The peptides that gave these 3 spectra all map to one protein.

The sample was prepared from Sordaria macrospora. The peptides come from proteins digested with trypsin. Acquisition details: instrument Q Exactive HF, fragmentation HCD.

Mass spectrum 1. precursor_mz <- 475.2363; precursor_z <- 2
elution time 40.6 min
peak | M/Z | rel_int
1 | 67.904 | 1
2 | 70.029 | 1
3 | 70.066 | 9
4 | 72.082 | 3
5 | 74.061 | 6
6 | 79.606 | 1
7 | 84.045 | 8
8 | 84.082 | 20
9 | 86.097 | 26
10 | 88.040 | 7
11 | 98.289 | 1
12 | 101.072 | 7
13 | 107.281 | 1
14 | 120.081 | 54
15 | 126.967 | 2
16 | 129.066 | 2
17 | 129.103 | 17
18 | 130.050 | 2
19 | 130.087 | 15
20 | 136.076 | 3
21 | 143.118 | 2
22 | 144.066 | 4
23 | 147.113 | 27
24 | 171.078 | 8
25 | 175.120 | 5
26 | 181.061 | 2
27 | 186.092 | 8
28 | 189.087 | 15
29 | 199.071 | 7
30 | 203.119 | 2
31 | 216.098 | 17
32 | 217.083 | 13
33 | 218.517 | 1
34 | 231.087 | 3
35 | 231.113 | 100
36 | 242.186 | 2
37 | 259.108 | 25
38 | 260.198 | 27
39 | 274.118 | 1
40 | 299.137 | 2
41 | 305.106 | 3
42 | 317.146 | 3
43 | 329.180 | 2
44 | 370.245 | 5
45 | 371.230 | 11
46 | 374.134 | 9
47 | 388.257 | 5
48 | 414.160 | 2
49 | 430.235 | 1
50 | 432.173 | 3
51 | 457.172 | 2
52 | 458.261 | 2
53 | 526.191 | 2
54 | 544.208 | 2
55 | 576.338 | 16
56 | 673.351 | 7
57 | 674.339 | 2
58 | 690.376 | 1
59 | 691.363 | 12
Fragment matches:
- 147.11: y1
- 260.20: y2
- 388.26: y3
- 576.34: y5
- 691.36: y6
- 259.11: b2
- 374.13: b3
- 129.10: y1-H2O
- 130.09: y1-NH3
- 242.19: y2-H2O
- 370.25: y3-H2O
- 371.23: y3-NH3
- 458.26: y4-NH3
- 673.35: y6-H2O
- 674.34: y6-NH3
- 457.17: b4-H2O
- 544.21: b5-H2O
- 84.05: a1
- 231.11: a2
- 171.08: int(TS-H2O)
- 189.09: int(TS)
- 199.07: int(DT-H2O)
- 216.10: int(SQ)
- 217.08: int(DT)
- 299.14: int(TSQ-H2O)
- 317.15: int(TSQ)
- 329.18: int(SQL)
- 432.17: int(DTSQ)
- 74.06: imm T
- 84.08: imm K-NH3
- 86.10: imm L/I
- 88.04: imm D
- 101.07: imm Q
- 120.08: imm F
Candidate: (-17.03)-QFDTSQLK
Match confidence: 99%
Other possibilities: none in contention

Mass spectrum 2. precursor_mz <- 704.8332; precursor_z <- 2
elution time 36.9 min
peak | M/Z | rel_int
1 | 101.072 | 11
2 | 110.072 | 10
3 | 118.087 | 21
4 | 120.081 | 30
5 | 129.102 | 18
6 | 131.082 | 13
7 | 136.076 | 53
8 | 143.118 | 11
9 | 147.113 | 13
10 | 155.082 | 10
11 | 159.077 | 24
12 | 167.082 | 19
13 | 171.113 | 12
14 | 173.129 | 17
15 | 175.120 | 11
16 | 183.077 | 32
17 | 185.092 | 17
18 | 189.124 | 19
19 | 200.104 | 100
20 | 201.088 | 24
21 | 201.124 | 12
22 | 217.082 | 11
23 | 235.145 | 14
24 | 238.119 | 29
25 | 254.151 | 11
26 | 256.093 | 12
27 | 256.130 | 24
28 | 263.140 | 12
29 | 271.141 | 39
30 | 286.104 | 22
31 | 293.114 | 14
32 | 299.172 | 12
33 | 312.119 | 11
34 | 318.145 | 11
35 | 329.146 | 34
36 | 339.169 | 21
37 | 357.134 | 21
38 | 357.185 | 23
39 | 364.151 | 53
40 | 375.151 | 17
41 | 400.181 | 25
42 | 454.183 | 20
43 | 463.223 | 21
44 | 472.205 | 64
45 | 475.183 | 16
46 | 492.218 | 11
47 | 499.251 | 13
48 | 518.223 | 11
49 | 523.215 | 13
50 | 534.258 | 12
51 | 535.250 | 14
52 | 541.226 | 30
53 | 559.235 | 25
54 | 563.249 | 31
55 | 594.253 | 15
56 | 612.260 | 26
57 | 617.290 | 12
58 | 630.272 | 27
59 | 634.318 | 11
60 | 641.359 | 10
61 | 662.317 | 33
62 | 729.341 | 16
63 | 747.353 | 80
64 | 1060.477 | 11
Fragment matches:
- 118.09: y1
- 189.12: y2
- 747.35: y8
- 200.10: b2
- 271.14: b3
- 400.18: b4
- 563.25: b5
- 662.32: b6
- 171.11: y2-H2O
- 729.34: y8-H2O
- 183.08: b2-NH3
- 535.25: a5
- 634.32: a6
- 238.12: int(PSA-H2O)
- 256.13: int(PSA)
- 329.15: int(QAE)
- 364.15: int(AEY)
- 375.15: int(SATD)
- 463.22: int(AEYV)
- 472.21: int(PSATD)
- 559.24: int(PSATDS)
- 101.07: imm Q
- 136.08: imm Y
Candidate: AQAEYVPSATDSAV
Match confidence: 99%
Other possibilities: none in contention

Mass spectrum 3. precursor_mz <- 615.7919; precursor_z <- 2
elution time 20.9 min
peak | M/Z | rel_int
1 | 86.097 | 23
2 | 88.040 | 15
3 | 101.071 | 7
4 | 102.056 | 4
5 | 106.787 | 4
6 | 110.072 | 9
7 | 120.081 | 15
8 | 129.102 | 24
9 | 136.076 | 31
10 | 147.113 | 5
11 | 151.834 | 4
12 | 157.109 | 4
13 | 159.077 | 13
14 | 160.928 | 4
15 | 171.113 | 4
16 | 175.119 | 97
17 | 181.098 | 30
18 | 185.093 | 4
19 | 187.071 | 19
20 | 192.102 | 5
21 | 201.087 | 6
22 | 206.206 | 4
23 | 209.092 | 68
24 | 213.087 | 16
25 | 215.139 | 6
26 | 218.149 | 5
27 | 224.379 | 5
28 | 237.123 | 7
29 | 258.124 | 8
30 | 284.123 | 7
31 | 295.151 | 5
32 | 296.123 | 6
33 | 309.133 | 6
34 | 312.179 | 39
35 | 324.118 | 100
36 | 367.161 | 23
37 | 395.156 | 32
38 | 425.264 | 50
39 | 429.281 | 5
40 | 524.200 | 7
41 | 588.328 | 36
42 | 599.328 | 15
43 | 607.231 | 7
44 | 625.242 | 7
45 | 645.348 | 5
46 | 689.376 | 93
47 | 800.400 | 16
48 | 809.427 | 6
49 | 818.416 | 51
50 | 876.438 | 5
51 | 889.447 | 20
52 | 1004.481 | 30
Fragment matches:
- 175.12: y1
- 312.18: y2
- 425.26: y3
- 588.33: y4
- 689.38: y5
- 818.42: y6
- 889.45: y7
- 1004.48: y8
- 157.11: y1-H2O
- 295.15: y2-NH3
- 800.40: y6-H2O
- 209.09: b2-H2O
- 324.12: b3-H2O
- 395.16: b4-H2O
- 524.20: b5-H2O
- 625.24: b6-H2O
- 102.06: a1
- 159.08: int(DA-CO)
- 185.09: int(PD-CO)
- 187.07: int(DA)
- 201.09: int(AE)
- 213.09: int(PD)
- 284.12: int(PDA)
- 86.10: imm L/I
- 88.04: imm D
- 110.07: imm H
- 136.08: imm Y
Candidate: EPDAETYLHR
Match confidence: 99%
Other possibilities: none in contention

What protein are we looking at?
RNA helicase (SMACR_03227, A0A8S8ZZ79).

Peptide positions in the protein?
QFDTSQLK (211-218), EPDAETYLHR (400-409), AQAEYVPSATDSAV (470-483).

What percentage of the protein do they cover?
Together they cover 32 out of 483 residues (7%).